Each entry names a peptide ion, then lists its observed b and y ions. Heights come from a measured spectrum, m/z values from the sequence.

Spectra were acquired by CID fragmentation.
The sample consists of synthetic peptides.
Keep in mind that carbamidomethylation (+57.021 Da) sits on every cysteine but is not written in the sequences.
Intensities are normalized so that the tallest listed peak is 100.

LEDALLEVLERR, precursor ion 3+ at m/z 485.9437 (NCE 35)
m/z 243.13, Int. 6 b2
m/z 358.16, Int. 1 b3
m/z 457.77, Int. 2 y7²⁺
m/z 514.32, Int. 4 y8²⁺
m/z 549.84, Int. 4 y9²⁺
m/z 607.35, Int. 100 y10²⁺
m/z 671.87, Int. 14 y11²⁺
m/z 672.42, Int. 15 y5

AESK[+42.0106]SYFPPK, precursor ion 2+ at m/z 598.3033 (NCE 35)
m/z 201.09, Int. 5 b2
m/z 244.17, Int. 12 y2
m/z 288.12, Int. 2 b3
m/z 341.22, Int. 100 y3
m/z 428.20, Int. 1 b7²⁺
m/z 454.75, Int. 1 y7²⁺
m/z 458.22, Int. 3 b4
m/z 476.72, Int. 2 b8²⁺
m/z 488.29, Int. 10 y4
m/z 498.26, Int. 45 y8²⁺
m/z 545.26, Int. 3 b5
m/z 562.78, Int. 2 y9²⁺
m/z 651.35, Int. 7 y5
m/z 708.32, Int. 6 b6
m/z 738.38, Int. 24 y6
m/z 855.39, Int. 52 b7
m/z 908.49, Int. 7 y7
m/z 952.44, Int. 5 b8
m/z 995.52, Int. 30 y8
m/z 1049.49, Int. 3 b9

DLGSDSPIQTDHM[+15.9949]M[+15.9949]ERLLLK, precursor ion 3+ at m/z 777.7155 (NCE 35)
m/z 229.12, Int. 2 b2
m/z 286.14, Int. 2 b3
m/z 373.17, Int. 2 b4
m/z 488.20, Int. 5 b5
m/z 533.29, Int. 1 y8²⁺
m/z 575.23, Int. 5 b6
m/z 601.82, Int. 6 y9²⁺
m/z 642.47, Int. 2 y5
m/z 659.34, Int. 3 y10²⁺
m/z 672.28, Int. 1 b7
m/z 709.86, Int. 5 y11²⁺
m/z 830.43, Int. 2 y13²⁺
m/z 878.96, Int. 36 y14²⁺
m/z 913.43, Int. 3 b9
m/z 922.47, Int. 37 y15²⁺
m/z 923.39, Int. 18 b16²⁺
m/z 979.93, Int. 34 b17²⁺
m/z 1014.47, Int. 2 b10
m/z 1023.50, Int. 17 y17²⁺
m/z 1036.47, Int. 2 b18²⁺
m/z 1052.01, Int. 100 y18²⁺
m/z 1093.02, Int. 3 b19²⁺
m/z 1202.64, Int. 2 y9

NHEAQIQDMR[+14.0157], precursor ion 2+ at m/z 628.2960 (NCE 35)
m/z 189.13, Int. 5 y1
m/z 252.11, Int. 40 b2
m/z 320.18, Int. 99 y2
m/z 347.17, Int. 2 b6²⁺
m/z 381.15, Int. 37 b3
m/z 435.20, Int. 15 y3
m/z 438.22, Int. 1 y7²⁺
m/z 452.19, Int. 15 b4
m/z 534.23, Int. 1 b9²⁺
m/z 563.26, Int. 27 y4
m/z 571.27, Int. 30 y9²⁺
m/z 580.25, Int. 16 b5
m/z 676.34, Int. 30 y5
m/z 693.33, Int. 20 b6
m/z 804.40, Int. 28 y6
m/z 821.39, Int. 8 b7
m/z 875.44, Int. 82 y7
m/z 936.42, Int. 100 b8
m/z 1004.48, Int. 82 y8
m/z 1067.46, Int. 3 b9

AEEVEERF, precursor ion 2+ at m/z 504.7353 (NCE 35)
m/z 166.09, Int. 18 y1
m/z 201.09, Int. 59 b2
m/z 290.64, Int. 5 y4²⁺
m/z 322.19, Int. 17 y2
m/z 330.13, Int. 37 b3
m/z 340.17, Int. 12 y5²⁺
m/z 404.70, Int. 33 y6²⁺
m/z 422.20, Int. 36 b7²⁺
m/z 429.20, Int. 45 b4
m/z 451.23, Int. 40 y3
m/z 469.22, Int. 16 y7²⁺
m/z 558.24, Int. 18 b5
m/z 580.27, Int. 89 y4
m/z 679.34, Int. 74 y5
m/z 687.28, Int. 7 b6
m/z 808.38, Int. 100 y6
m/z 843.38, Int. 42 b7